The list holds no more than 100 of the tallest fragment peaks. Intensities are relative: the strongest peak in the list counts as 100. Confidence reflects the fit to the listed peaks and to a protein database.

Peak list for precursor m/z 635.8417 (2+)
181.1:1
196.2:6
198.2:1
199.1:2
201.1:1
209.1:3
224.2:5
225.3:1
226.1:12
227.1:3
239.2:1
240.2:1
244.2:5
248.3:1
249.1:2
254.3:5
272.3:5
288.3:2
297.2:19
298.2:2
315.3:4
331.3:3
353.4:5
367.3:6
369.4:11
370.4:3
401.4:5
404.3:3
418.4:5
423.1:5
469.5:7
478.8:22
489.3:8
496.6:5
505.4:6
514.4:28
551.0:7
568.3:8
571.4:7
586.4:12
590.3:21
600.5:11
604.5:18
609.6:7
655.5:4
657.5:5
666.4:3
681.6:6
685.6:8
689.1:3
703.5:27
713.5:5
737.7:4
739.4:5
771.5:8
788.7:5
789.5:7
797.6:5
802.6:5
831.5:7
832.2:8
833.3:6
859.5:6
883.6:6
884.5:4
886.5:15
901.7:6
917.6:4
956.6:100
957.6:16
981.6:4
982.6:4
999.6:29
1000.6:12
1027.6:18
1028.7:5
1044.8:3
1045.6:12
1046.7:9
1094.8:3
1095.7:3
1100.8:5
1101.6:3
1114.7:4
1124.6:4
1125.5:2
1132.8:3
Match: (cam)-VSAPGVLTAQDR
Confidence in the match: fair
Matched peaks: 226.1 b(2)-H2O; 244.2 b(2); 272.3 y(2)-H2O; 297.2 b(3)-H2O; 315.3 b(3); 418.4 y(3); 478.8 y(9)²⁺; 489.3 y(4); 514.4 y(10)²⁺; 568.3 b(6); 590.3 y(5); 681.6 b(7); 703.5 y(6); 859.5 y(8); 956.6 y(9); 957.6 y(9) isotope; 981.6 b(10); 1027.6 y(10); 1028.7 y(10) isotope; 1114.7 y(11)

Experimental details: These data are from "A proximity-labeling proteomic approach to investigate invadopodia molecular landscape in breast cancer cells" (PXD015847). Taxon: Homo sapiens. Sample details: strain: MDA-MB-231; material: cells; extract: avidin pulldown of biotinylated proteins. The proteins had been digested by trypsin. Instrument used: LTQ Orbitrap Velos. Fragment tolerance: 0.5 m/z.